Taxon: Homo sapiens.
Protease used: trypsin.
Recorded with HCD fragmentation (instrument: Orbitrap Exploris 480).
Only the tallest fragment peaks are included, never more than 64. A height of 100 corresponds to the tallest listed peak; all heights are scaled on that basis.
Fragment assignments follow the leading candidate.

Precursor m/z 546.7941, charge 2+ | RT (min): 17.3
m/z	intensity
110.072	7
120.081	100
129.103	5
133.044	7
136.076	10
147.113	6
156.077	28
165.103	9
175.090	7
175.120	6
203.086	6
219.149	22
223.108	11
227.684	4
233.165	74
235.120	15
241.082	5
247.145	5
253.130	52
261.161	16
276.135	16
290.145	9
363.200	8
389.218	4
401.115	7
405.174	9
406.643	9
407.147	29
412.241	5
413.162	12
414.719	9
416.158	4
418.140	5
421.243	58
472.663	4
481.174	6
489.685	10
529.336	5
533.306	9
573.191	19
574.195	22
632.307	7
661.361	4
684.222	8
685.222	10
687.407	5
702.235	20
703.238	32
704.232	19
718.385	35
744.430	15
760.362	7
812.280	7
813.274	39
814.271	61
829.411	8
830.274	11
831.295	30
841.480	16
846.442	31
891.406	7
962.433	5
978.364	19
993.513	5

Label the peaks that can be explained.
175.120 is y1 +R; 363.200 is y3 +ST; 533.306 is y5 +GL; 661.361 is y6 +Q; 718.385 is y7 +G; 846.442 is y8 +Q; 993.513 is y9 +F; 247.145 is b2 +VF; 829.411 is y8-NH3; 414.719 is y8-H2O²⁺; 219.149 is a2; 120.081 is Imm-F

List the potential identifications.
VFQGQGLSTR
How sure: very strong, 99%